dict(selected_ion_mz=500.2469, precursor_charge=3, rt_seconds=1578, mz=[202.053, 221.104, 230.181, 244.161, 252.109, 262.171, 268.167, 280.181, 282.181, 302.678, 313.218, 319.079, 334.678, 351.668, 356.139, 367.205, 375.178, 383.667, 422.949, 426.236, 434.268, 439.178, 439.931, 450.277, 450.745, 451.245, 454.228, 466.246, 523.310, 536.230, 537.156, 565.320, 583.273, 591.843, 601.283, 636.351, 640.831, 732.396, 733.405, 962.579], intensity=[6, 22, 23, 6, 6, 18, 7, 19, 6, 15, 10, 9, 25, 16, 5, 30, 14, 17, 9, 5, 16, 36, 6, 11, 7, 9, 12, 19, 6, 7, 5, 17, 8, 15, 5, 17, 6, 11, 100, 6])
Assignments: [(280.181, "y2 +EK(+4)"), (466.246, "y4 +GE"), (565.320, "y5 +V"), (636.351, "y6 +A"), (733.405, "y7 +P"), (367.205, "y7++"), (962.579, "y9 +PK(+4)"), (640.831, "y11++ +HT(ph)"), (356.139, "b3 +AM(ox)H"), (537.156, "b4 +T(ph)"), (383.667, "b6++ +PK(+4)"), (262.171, "y2-H2O"), (523.310, "y10-H3PO4++"), (591.843, "y11-H3PO4++"), (439.178, "b4-H3PO4"), (536.230, "b5-H3PO4"), (334.678, "b6-H3PO4++"), (230.181, "int. PK(+4)"), (268.167, "int. PAV"), (319.079, "int. HT(ph)"), (454.228, "int. PAVGE"), (583.273, "int. PAVGEE")]
Proposed sequence: AM(ox)HT(ph)PK(+4)PAVGEEK(+4) - almost certain
PTMs: oxidation on M2, phosphorylation on T4, a SILAC label on K6 and a SILAC label on K13 | Chemical formula: C60H92[2H]8N17O23PS | Explained intensity: 70% | Bonds covered: 8 of 12 | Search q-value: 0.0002 | Source protein: Proliferation marker protein Ki-67 (MKI67, P46013) | Position in protein: 1781-1793 | Taxon: Homo sapiens | Residues the ladder does not order: A1-M2, P5-K6, G10-E11, E12-K13

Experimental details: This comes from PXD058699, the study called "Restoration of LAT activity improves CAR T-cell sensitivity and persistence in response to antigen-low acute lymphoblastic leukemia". Material from Homo sapiens was analysed. Experimental condition: strain: Jurkat (CD22BBz CAR clone) co-incubated with NALM6; material: cells; time: 15 min co-incubation; extract: phosphopeptides (TiO2 and Fe-NTA enrichment); fraction: high pH fraction 11. Proteins were cut into peptides with trypsin. Acquisition: HCD on Q Exactive HF-X.